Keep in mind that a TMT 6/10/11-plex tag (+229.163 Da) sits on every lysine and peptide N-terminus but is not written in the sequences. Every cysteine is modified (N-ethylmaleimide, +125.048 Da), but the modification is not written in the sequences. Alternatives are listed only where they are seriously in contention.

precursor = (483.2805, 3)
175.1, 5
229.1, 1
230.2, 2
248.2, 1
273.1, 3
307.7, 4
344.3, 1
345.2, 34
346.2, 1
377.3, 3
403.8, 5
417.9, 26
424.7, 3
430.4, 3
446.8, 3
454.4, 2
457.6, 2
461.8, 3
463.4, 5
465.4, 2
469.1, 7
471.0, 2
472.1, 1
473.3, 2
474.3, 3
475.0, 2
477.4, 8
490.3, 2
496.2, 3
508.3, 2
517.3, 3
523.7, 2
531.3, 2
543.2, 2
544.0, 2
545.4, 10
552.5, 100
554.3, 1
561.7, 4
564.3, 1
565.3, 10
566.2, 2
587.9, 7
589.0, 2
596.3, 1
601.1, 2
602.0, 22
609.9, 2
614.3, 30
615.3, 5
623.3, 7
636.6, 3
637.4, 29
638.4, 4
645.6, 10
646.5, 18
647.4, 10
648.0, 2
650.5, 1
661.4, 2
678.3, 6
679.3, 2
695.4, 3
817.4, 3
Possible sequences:
1) DYGLRPSAIAR [0.99]
Elemental formula: C61[13C]4H107N18[15N]O18 | Theoretical neutral mass: 1446.8146 Da | Mass error: +3.5 ppm | Share of listed intensity explained: 65% | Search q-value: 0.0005 | Order not shown by the fragments: none
Marked peaks:
175.1, 5 [y1]
229.1, 1 [?]
230.2, 2 [?]
248.2, 1 [?]
273.1, 3 [?]
307.7, 4 [y6(2+)]
344.3, 1 [?]
345.2, 34 [b1]
346.2, 1 [?]
377.3, 3 [?]
403.8, 5 [?]
417.9, 26 [b5(2+)]
424.7, 3 [?]
430.4, 3 [y4]
446.8, 3 [?]
454.4, 2 [?]
457.6, 2 [?]
461.8, 3 [?]
463.4, 5 [?]
465.4, 2 [?]
469.1, 7 [?]
471.0, 2 [?]
472.1, 1 [?]
473.3, 2 [?]
474.3, 3 [?]
475.0, 2 [?]
477.4, 8 [?]
490.3, 2 [?]
496.2, 3 [?]
508.3, 2 [b2]
517.3, 3 [y5]
523.7, 2 [?]
531.3, 2 [?]
543.2, 2 [?]
544.0, 2 [?]
545.4, 10 [b8(2+)]
552.5, 100 [y10(2+)]
554.3, 1 [?]
561.7, 4 [?]
564.3, 1 [?]
565.3, 10 [b3]
566.2, 2 [b3 M+1]
587.9, 7 [?]
589.0, 2 [?]
596.3, 1 [?]
601.1, 2 [?]
602.0, 22 [b9(2+)]
609.9, 2 [?]
614.3, 30 [y6]
615.3, 5 [y6 M+1]
623.3, 7 [?]
636.6, 3 [?]
637.4, 29 [b10(2+)]
638.4, 4 [?]
645.6, 10 [?]
646.5, 18 [?]
647.4, 10 [?]
648.0, 2 [?]
650.5, 1 [?]
661.4, 2 [?]
678.3, 6 [b4]
679.3, 2 [b4 M+1]
695.4, 3 [?]
817.4, 3 [b5-NH3]

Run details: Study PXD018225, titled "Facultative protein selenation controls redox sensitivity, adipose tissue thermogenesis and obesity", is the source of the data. Organism: Mus musculus. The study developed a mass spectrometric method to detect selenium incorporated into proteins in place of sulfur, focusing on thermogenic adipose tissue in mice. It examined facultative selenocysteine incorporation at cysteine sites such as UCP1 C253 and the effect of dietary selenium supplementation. Proteolytic enzyme: trypsin. MS2 spectra: CID, acquired on LTQ Orbitrap Velos. Fragment tolerance: 0.5 m/z.